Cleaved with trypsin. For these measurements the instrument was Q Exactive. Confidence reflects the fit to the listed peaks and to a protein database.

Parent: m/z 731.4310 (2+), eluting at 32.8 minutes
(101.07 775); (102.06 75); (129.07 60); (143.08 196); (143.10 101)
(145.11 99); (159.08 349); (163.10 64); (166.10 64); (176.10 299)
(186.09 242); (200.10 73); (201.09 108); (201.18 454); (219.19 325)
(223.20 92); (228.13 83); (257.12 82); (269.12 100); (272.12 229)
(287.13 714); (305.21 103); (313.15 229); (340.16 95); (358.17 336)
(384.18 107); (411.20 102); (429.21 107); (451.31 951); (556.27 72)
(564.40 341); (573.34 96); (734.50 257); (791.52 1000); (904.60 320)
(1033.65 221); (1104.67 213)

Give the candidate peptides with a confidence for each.
TGQAAELGGLLK(+304.21)
Confidence: 99%
Also possible: nothing close

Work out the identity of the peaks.
791.52 is y5; 451.31 is y1; 101.07 is Q immonium; 287.13 is b3; 159.08 is b2; 564.40 is y2; 358.17 is b4; 904.60 is y6; 734.50 is y4; 186.09 is int. GQ; 272.12 is int. AAE; 1033.65 is y7; 1104.67 is y8; 143.08 is int. AA; 201.09 is int. AE; 429.21 is b5; 305.21 is intact tag; 411.20 is b5-H2O; 269.12 is b3-H2O; 340.16 is b4-H2O; 228.13 is int. LGG; 257.12 is int. GQA; 102.06 is E immonium; 200.10 is int. QA

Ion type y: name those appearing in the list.
y1, y2, y4, y5, y6, y7 and y8.

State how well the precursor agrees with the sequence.
A theoretical m/z of 731.4326 puts the error at -2.1 ppm.

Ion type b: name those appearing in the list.
b2, b3, b4 and b5.